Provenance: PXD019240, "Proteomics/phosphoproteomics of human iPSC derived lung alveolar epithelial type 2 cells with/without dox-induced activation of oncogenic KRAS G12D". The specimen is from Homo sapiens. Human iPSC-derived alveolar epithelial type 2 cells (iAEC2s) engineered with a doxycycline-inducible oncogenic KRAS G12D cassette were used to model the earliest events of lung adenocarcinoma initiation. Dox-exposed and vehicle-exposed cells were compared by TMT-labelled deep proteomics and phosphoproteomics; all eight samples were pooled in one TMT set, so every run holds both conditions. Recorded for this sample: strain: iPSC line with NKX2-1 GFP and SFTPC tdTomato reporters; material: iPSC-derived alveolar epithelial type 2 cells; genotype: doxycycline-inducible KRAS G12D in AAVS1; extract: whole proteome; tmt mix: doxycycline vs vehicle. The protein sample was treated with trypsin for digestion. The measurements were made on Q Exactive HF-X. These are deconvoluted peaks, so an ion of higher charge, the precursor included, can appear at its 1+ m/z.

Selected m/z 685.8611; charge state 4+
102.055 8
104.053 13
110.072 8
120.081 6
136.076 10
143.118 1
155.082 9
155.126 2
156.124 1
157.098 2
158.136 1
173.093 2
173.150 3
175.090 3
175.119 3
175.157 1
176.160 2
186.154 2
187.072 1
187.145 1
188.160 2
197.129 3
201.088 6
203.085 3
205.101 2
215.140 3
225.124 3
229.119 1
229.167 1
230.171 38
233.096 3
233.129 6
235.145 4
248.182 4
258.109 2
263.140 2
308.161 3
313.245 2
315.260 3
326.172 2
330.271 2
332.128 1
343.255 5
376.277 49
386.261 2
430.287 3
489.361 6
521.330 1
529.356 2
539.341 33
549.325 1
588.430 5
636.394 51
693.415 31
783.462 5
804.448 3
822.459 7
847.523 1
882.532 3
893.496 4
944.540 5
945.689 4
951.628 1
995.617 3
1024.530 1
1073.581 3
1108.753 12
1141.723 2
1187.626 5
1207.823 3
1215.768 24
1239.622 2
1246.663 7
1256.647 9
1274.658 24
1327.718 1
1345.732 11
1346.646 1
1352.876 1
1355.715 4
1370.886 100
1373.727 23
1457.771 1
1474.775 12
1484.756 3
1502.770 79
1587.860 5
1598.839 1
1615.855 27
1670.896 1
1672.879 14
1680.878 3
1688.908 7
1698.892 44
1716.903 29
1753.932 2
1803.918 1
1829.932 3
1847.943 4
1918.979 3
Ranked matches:
1) [TMT6plex]-LSVSGRDENSVELTMAEGPYK[TMT6plex]	99%
Modifications: a TMT 6/10/11-plex tag on the N-terminus and a TMT 6/10/11-plex tag on K21 | Molecular formula: C112[13C]8H196N28[15N]2O40S | Calculated mass: 2739.4155 Da | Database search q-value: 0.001 | Protein's organism: Homo sapiens
Peaks accounted for:
376.277: y1
539.341: y2
636.394: y3
693.415: y4
822.459: y5
893.496: y6
1024.530: y7
343.255: b1
430.287: b2
529.356: b3
944.540: b7
1073.581: b8
1187.626: b9
1274.658: b10
1373.727: b11
1502.770: b12
1615.855: b13
1716.903: b14
1847.943: b15
1918.979: b16
521.330: y2-H2O
804.448: y5-H2O
1256.647: b10-H2O
1355.715: b11-H2O
1484.756: b12-H2O
1598.839: b13-NH3
1698.892: b14-H2O
1829.932: b15-H2O
315.260: a1
1246.663: a10
1345.732: a11
1474.775: a12
1587.860: a13
1688.908: a14
155.082: internal GP
173.093: internal AE-CO
175.090: internal MA-CO
187.072: internal EG
187.145: internal LT-CO
197.129: internal LT-H2O
201.088: internal AE
203.085: internal MA
205.101: internal TM-CO
215.140: internal LT
229.119: internal VE
233.096: internal TM
258.109: internal AEG
332.128: internal MAE
102.055: imm(E)
104.053: imm(M)
136.076: imm(Y)
230.171: intact tag